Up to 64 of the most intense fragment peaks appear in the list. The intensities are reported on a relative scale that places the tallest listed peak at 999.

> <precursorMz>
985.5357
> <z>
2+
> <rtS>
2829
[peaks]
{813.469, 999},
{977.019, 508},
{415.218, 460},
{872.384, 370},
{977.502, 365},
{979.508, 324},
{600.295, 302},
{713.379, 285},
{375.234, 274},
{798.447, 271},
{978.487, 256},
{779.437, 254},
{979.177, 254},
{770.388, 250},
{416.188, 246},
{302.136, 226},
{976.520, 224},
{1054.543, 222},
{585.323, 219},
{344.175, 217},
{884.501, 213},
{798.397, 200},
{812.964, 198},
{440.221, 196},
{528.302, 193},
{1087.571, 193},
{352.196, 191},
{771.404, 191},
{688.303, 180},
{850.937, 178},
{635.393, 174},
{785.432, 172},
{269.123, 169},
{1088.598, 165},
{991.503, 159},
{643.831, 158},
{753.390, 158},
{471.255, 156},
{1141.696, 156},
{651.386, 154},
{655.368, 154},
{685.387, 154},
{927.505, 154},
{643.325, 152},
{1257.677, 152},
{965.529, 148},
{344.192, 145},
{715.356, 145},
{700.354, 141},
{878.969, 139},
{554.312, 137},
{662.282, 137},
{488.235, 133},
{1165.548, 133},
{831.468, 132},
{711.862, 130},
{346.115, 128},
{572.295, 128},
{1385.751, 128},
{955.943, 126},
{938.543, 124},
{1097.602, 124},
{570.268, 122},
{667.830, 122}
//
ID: ITEALGGAGLFGVEFFLTK
Estimated confidence: 90%
Monoisotopic mass: 1969.0561 Da
Mass error: +0.4 ppm
Bonds covered: 6 of 18
Stretches of unproven order: I1-E3, G7-A8, G9-G12, V13-K19
Assignments: 344.175 (b3), 415.218 (b4), 528.302 (b5), 585.323 (b6), 685.387 (a8), 713.379 (b8), 976.520 (prec-18^2), 977.019 (prec-17^2), 1087.571 (b12), 1257.677 (y11), 1385.751 (y13)

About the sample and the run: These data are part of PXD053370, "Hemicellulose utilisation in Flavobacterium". The sample was sourced from Flavobacterium sp. F52. Recorded for this sample: strain: DSM2064 (UW101); material: whole cells; medium: minimal A medium with xyloglucan. The proteins underwent trypsin digestion. The spectra were recorded on Orbitrap Fusion.